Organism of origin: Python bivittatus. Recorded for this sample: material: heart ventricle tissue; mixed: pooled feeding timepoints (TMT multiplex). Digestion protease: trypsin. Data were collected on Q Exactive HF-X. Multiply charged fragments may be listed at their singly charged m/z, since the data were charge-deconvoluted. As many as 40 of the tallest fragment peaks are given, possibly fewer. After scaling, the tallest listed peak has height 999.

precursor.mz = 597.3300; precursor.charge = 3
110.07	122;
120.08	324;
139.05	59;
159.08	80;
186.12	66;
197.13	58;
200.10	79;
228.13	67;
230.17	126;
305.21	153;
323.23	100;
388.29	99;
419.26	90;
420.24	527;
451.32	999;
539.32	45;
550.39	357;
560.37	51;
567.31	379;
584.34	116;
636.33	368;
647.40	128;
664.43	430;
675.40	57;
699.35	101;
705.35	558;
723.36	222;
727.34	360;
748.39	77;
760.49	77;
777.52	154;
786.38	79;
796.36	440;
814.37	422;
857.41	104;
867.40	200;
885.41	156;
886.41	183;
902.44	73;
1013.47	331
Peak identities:
ion	m/z
y1	451.32
y2	550.39
y3	664.43
y4	777.52
b1	420.24
b2	567.31
b3	727.34
b4	814.37
b5	885.41
b6	1013.47
y3-NH3	647.40
y4-NH3	760.49
b4-H2O	796.36
b5-H2O	867.40
a2	539.32
a3	699.35
a4	786.38
a5	857.41
int. SA	159.08
int. AQ	200.10
int. LN	228.13
imm(F)	120.08
cleaved tag	305.21
Top hit: (tmtpro)-DFC(cam)SAQLNVK(tmtpro)
Confidence in the match: confident
Molecular formula: C66[13C]14H130N16[15N]4O23S; Mass error: -0.4 ppm; Explained intensity: 71%; From protein: Titin (TTN, A0A9F5I8Y1); Position in protein: 5903-5912; Neutral mass: 1788.968 Da; Order taken from the database: none